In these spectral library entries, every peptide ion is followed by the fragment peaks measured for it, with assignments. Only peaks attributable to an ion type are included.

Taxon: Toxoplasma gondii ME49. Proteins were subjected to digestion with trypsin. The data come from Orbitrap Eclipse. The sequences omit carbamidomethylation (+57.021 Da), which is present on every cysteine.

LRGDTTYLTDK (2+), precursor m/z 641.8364
129.101	35.99 y1-H2O
130.086	21.84 y1-NH3
136.075	38.01 imm. Y
147.112	46.66 y1
253.164	12.85 b2-NH3
262.139	54.83 y2
270.191	6.68 b2
363.187	58.15 y3
395.201	9.49 b7-H2O^2
442.241	14.33 b4
476.273	11.60 y4
511.268	8.99 b9^2
626.328	16.38 b6-H2O
632.824	37.70 parent-H2O^2
644.336	37.52 b6
779.407	34.81 a7
807.400	100.00 b7
892.487	57.91 a8
903.448	13.27 b8-NH3
920.481	79.30 b8
993.537	21.80 a9
1003.514	17.97 b9-H2O
1013.479	16.55 y9
1021.526	33.89 b9
1136.558	72.61 b10
Estimated probability: 0.99

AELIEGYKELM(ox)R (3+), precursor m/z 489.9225
102.055	31.18 imm. E
173.092	100.00 a2
175.119	30.59 y1
201.087	71.04 b2
456.734	16.66 y7^2
500.281	20.67 y4-CH4SO
512.252	37.35 y8-H2O^2
521.257	37.06 y8^2
545.800	34.62 y9-CH4SO^2
564.282	16.71 y4
577.796	31.67 y9^2
602.339	29.64 y10-CH4SO^2
634.342	40.55 y10^2
634.841	58.74 y10^2 M+1
692.378	20.75 y5
848.467	37.40 y7-CH4SO
912.460	23.84 y7
977.511	51.12 y8-CH4SO
1041.501	28.05 y8
1042.503	29.83 y8 M+1
Estimated probability: 0.99

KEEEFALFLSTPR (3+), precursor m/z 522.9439
120.080	72.90 imm. F
175.118	6.86 y1
233.165	17.21 internal-LF-CO
255.145	15.36 y2-NH3
258.145	3.69 b2
261.159	6.56 internal-LF
272.172	10.68 y2
351.701	2.64 y6-H2O^2
367.670	2.78 b6^2
373.219	11.98 y3
442.240	6.24 y4-H2O
460.251	100.00 y4
477.199	3.99 internal-EEFA
516.230	7.04 b4
555.327	3.78 y5-H2O
573.335	77.88 y5
663.297	17.48 b5
702.390	2.69 y6-H2O
706.337	5.52 a6
716.325	6.42 b6-H2O
720.403	59.18 y6
734.335	55.32 b6
819.427	9.78 a7
829.410	5.77 b7-H2O
833.489	8.36 y7
847.419	62.50 b7
966.490	3.82 a8
994.487	27.12 b8
Estimated probability: 0.99